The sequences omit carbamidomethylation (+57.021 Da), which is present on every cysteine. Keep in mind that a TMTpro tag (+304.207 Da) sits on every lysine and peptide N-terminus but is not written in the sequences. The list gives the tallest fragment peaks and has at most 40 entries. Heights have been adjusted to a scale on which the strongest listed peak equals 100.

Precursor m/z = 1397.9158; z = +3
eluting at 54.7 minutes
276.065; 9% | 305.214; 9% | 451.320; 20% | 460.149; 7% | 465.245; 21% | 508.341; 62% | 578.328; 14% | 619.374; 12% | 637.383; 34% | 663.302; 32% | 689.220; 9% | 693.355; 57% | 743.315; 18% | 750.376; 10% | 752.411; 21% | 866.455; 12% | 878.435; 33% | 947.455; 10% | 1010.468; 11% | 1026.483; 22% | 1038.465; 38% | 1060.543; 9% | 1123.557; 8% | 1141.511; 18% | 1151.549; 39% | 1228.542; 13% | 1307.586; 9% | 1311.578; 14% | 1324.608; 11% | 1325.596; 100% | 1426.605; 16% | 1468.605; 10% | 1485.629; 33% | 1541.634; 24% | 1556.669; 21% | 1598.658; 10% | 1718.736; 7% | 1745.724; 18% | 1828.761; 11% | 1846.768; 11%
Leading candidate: CIDGQCICDDGFTGEDCSQLACPSDCNDQ[+0.9840]GK, probability 99%
Explained intensity: 96%
Bond coverage: 24 of 30
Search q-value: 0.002
Annotated peaks:
  451.320 y1 +K
  508.341 y2 +G
  637.383 y3 +Q[+0.9840]
  752.411 y4 +D
  866.455 y5 +N
  1026.483 y6 +C
  1141.511 y7 +D
  1228.542 y8 +S
  1325.596 y9 +P
  663.302 y9++
  1485.629 y10 +C
  743.315 y10++
  1556.669 y11 +A
  465.245 b1 +C
  578.328 b2 +I
  693.355 b3 +D
  750.376 b4 +G
  878.435 b5 +Q
  1038.465 b6 +C
  1151.549 b7 +I
  1311.578 b8 +C
  1426.605 b9 +D
  1541.634 b10 +D
  1598.658 b11 +G
  1745.724 b12 +F
  1846.768 b13 +T
  619.374 y3-H2O
  1307.586 y9-H2O
  1468.605 y10-NH3
  1828.761 b13-H2O
  1010.468 a6
  1123.557 a7
  276.065 CD internal
  460.149 CPSD internal
  689.220 PSDCND internal
  305.214 cleaved tag

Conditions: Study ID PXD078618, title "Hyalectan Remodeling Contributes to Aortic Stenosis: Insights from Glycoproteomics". Sampled organism(s): Homo sapiens. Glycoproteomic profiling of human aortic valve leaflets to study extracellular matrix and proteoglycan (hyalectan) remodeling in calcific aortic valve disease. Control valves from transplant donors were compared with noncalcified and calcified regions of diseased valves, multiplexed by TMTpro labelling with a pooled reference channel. Conditions of this sample: material: aortic valve leaflet; extract: guanidine HCl extract, glycopeptide enriched (HILIC-Z); multiplexed groups: control valve, noncalcified and calcified regions of diseased valve, pooled reference. Enzyme: trypsin. Acquisition: HCD on Orbitrap Ascend.